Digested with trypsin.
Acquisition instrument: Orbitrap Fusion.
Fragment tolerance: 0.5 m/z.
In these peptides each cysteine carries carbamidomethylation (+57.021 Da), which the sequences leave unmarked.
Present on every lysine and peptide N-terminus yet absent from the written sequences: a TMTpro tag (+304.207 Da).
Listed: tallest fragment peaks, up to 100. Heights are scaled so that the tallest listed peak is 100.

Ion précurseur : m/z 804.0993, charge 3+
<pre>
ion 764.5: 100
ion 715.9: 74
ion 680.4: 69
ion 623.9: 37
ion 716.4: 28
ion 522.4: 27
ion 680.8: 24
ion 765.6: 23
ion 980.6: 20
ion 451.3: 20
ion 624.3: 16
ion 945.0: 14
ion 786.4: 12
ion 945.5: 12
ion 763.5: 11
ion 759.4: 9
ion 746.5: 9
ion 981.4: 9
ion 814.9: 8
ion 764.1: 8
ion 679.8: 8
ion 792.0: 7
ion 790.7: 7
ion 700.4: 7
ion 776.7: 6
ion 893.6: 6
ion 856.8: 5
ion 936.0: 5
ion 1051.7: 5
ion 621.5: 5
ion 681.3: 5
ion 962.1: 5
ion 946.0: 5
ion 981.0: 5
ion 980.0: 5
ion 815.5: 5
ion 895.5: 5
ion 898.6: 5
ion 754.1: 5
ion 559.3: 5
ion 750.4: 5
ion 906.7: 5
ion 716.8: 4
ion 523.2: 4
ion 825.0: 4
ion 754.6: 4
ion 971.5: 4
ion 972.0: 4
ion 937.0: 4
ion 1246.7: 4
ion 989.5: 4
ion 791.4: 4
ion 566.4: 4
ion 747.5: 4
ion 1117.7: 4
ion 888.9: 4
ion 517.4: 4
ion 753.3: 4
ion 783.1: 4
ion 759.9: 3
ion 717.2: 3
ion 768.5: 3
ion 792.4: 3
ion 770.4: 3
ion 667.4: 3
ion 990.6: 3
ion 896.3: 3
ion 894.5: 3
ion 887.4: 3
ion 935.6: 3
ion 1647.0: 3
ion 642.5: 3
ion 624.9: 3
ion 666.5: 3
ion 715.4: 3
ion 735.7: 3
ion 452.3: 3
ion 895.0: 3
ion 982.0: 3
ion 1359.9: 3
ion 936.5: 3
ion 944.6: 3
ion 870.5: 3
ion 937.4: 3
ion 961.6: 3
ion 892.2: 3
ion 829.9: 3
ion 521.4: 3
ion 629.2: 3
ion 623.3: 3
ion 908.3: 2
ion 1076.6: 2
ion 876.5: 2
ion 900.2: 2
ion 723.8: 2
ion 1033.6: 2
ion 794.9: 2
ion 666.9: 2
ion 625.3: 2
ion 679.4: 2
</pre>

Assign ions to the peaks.
y1 (451.3) | y2 (566.4) | y3 (667.4) | y4 (764.5) | y5 (893.6) | y6 (980.6) | y7 (1051.7) | b6 (989.5) | b7 (1117.7) | b8 (1246.7) | b8++ (623.9) | b9++ (680.4) | b10++ (715.9) | y4-H2O (746.5) | b12-H2O++ (814.9) | y1 13C (452.3) | y4 13C (765.6) | y5 13C (894.5)

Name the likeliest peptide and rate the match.
AIEEELQEIASEPTDK - very high, 99%